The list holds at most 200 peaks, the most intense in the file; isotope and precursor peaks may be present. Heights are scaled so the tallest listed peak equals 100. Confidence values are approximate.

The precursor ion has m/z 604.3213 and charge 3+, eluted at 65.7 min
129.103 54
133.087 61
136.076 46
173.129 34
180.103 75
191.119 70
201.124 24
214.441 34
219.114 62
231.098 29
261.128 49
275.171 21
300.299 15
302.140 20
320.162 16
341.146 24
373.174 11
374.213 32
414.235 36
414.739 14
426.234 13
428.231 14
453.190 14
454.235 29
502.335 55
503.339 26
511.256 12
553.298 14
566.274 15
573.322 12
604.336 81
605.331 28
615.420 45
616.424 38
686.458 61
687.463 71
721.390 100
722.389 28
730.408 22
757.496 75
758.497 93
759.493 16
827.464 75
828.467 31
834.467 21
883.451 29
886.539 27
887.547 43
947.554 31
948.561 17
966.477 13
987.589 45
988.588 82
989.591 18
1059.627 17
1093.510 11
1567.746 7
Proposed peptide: IWEHLGFTPENIVQK (very likely)
Modifications: none; Monoisotopic mass: 1809.9414 Da; Error: +0.4 ppm; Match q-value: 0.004; Protein: transketolase (PF3D7_0610800, C6KSV3); Species: Plasmodium falciparum; Measured neutral mass: 1809.942 Da; Residues the ladder does not order: I1-H4, L5-F7, E10-V13, Q14-K15
Explained peaks:
275.171	y2+
730.408	y6+
827.464	y7+
414.235	y7++
566.274	b4+
883.451	b7+
129.103	y1-H2O+
966.477	b8-H2O+
414.739	y7++ M+1
828.467	y7+ M+1

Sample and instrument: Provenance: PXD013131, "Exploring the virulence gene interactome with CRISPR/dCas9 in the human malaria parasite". Source organism: Plasmodium falciparum 3D7. Formaldehyde cross-linked ring-stage parasites, nuclear chromatin sonicated, anti-HA immunoprecipitation of dCas9-3HA, on-bead trypsin/LysC digestion, C18 StageTip desalting; nanoLC-MS/MS data-dependent label-free on Q Exactive HF-X. Proteolysis was carried out with trypsin. Recorded with HCD fragmentation (instrument: Q Exactive HF-X).